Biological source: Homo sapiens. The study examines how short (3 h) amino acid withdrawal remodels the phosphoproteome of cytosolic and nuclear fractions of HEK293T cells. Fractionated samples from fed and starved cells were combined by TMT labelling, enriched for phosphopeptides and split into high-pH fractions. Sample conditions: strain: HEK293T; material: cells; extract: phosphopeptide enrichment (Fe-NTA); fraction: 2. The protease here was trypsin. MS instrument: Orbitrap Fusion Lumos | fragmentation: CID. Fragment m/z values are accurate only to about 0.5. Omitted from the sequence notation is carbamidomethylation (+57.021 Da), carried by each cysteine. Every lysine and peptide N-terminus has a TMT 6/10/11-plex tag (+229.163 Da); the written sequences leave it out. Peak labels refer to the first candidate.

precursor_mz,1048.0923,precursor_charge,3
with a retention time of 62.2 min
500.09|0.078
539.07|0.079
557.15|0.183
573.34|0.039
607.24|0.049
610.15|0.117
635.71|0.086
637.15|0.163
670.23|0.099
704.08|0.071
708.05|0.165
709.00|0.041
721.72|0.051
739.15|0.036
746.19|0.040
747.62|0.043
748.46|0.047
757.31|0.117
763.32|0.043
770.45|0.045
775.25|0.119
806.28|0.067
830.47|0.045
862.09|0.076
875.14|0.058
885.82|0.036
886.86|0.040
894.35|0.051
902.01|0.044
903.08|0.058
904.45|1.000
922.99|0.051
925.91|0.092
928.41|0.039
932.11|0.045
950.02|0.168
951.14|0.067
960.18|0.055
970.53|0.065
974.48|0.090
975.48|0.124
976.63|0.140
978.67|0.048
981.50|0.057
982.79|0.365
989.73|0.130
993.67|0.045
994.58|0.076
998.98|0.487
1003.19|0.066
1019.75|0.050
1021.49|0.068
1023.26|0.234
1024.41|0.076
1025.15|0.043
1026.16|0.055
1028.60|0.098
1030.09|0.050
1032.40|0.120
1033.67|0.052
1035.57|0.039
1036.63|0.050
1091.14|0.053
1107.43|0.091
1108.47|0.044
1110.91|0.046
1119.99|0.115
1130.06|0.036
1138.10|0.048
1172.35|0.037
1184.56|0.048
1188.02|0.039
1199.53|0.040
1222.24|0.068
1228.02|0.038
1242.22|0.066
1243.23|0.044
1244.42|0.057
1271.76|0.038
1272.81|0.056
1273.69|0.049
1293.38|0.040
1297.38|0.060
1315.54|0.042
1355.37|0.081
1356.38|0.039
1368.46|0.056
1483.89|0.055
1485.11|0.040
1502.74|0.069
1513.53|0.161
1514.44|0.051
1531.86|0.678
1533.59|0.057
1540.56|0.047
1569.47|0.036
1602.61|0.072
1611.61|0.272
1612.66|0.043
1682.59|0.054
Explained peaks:
| m/z | ion |
|---|---|
| 500.09 | y5 |
| 557.15 | y6 |
| 670.23 | y7 |
| 1107.43 | y12 |
| 1602.61 | y17 |
| 573.34 | b5 |
| 775.25 | b7 |
| 904.45 | b8 |
| 1297.38 | b11 |
| 1368.46 | b12 |
| 1540.56 | b14 |
| 1611.61 | b15 |
| 1032.40 | y11-H2O |
| 1199.53 | b11-H3PO4 |
| 635.71 | b12-H3PO4(2+) |
| 1188.02 | b24-H3PO4(2+) |
| 757.31 | b7-H2O or b15-H3PO4(2+) |
| 1513.53 | b15-H3PO4 or y16-H2O |
| 1108.47 | y12 M+1 |
| 1612.66 | b15 M+1 |
Suggested sequence: GGGGDMAEPS(ph)EAGDAPPDDGPPGELGPDGPD [0.90]
PTMs: phosphorylation on S10; Monoisotopic mass: 3141.2597 Da; Error: -1.5 ppm; Explained intensity: 30%; Cleavages seen: 11 of 30; From protein: U1 small nuclear ribonucleoprotein 70 kDa (SNRNP70, P08621); Residues: 311-341; Taxon: Homo sapiens; Specificity: one end was not made by the enzyme; Order not shown by the fragments: G1-D5, M6-A7, P9-E11, G13-D14, P16-D19, G20-E24, P27-D31